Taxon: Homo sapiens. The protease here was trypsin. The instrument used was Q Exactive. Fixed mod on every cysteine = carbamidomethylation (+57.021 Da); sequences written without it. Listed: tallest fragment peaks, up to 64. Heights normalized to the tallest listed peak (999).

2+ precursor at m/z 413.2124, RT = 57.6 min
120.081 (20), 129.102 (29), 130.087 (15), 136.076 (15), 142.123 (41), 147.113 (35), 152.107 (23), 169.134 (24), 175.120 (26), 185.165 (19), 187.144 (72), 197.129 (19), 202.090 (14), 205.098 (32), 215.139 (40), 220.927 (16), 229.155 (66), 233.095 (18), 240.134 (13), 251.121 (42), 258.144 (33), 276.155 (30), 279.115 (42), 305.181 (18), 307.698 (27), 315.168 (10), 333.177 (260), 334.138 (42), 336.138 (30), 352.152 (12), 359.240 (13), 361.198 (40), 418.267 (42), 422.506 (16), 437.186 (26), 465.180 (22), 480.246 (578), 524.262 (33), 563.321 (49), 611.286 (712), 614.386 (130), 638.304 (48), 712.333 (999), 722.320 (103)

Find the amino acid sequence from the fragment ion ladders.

Neutral mass 824.410 Da (precursor m/z 413.2124, 2+).

The y-ion series, read from the C-terminus, with a start of 19.018 (water plus a proton):
y1 147.113: +128.095 = K
y2 276.155: +129.042 = E
y3 333.177: +57.022 = G
y4 480.246: +147.069 = F
y5 611.286: +131.040 = M
y6 712.333: +101.047 = T
From the end of the y ladder to the whole peptide (MH+): 113.08 = L/I

Calculated mass 824.410 Da; matched peptide LTMFGEK. These steps cannot tell L from I.

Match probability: 99%
Identified fragments: {"120.081": "imm(F)", "129.102": "y1-H2O", "130.087": "y1-NH3", "147.113": "y1", "187.144": "a2", "197.129": "b2-H2O", "205.098": "int(FG)", "215.139": "b2", "233.095": "int(TM)", "251.121": "int(MF-CO)", "258.144": "y2-H2O", "276.155": "y2", "279.115": "int(MF)", "315.168": "y3-H2O", "333.177": "y3", "334.138": "int(FGE)", "336.138": "int(MFG)", "437.186": "int(TMFG)", "465.180": "int(MFGE)", "480.246": "y4", "611.286": "y5", "712.333": "y6"}